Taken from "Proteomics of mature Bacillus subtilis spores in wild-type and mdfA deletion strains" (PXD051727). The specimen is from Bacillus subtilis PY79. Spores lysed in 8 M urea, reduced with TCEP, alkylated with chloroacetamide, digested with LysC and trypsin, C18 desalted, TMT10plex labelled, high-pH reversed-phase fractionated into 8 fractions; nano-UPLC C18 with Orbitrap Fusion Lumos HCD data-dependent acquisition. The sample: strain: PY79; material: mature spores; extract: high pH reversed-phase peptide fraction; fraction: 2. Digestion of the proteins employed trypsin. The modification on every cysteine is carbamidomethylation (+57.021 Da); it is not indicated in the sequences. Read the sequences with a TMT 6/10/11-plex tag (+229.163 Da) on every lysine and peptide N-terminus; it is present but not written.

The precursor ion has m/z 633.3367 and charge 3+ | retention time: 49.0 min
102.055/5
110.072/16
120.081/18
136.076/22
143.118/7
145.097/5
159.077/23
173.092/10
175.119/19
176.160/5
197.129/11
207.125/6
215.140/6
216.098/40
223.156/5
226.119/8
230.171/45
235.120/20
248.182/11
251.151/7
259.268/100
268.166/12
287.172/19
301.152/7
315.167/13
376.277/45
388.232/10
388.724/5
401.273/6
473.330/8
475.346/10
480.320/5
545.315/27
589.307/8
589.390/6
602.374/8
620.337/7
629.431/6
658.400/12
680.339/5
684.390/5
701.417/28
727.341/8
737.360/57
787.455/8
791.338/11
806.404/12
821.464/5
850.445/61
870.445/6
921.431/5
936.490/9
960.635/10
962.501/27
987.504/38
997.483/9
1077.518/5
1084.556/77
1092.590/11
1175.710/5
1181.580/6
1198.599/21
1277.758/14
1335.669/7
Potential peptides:
* ISDIYDGEGITSSRR: 0.90
Molecular formula: C77[13C]4H133N22[15N]O29
Monoisotopic mass: 1896.9744 Da
Matched intensity: 18%
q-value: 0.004
Taxon: Bacillus subtilis
Residues the ladder does not order: I1-D3, G7-E8, G9-R14
Explained peaks:
- 102.06: imm. E
- 136.08: imm. Y
- 175.12: y(1)
- 230.17: intact tag
- 388.72: y(7) 2+
- 545.32: b(3)
- 589.31: y(5)-NH3
- 658.40: b(4)
- 821.46: b(5)
- 936.49: b(6)
- 962.50: y(9)
- 1335.67: y(12)-H2O